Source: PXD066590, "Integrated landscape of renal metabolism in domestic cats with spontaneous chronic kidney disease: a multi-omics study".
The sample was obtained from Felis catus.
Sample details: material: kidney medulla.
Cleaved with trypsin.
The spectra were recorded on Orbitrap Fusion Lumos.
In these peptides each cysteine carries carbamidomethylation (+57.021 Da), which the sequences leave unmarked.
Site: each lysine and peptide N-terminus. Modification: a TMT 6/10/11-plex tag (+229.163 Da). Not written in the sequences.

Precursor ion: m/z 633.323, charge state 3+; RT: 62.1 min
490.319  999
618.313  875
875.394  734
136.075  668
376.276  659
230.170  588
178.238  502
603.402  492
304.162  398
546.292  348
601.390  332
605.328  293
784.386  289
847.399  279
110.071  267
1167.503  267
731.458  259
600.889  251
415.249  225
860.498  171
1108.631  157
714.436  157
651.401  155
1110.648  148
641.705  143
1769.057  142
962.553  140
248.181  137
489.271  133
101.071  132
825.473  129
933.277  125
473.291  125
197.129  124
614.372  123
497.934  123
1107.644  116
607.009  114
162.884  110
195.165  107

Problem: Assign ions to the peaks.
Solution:
376.276,y1
490.319,y2
603.402,y3
731.458,y4
860.498,y5
489.271,b2
618.313,b3
875.394,b5
1167.503,b7
473.291,y2-17
714.436,y4-17
847.399,a5
101.071,immonium Q
136.075,immonium Y
230.170,tag ion

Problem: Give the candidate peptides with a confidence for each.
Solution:
1. VCEPCYEQLNK (prob. 99%)

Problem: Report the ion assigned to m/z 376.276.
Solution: At m/z 376.276 the ion is y1, which denotes the last residue (K), charge 1+.

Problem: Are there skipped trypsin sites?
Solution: Missed cleavages: none.

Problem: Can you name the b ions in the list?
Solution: b2, b3, b5 and b7.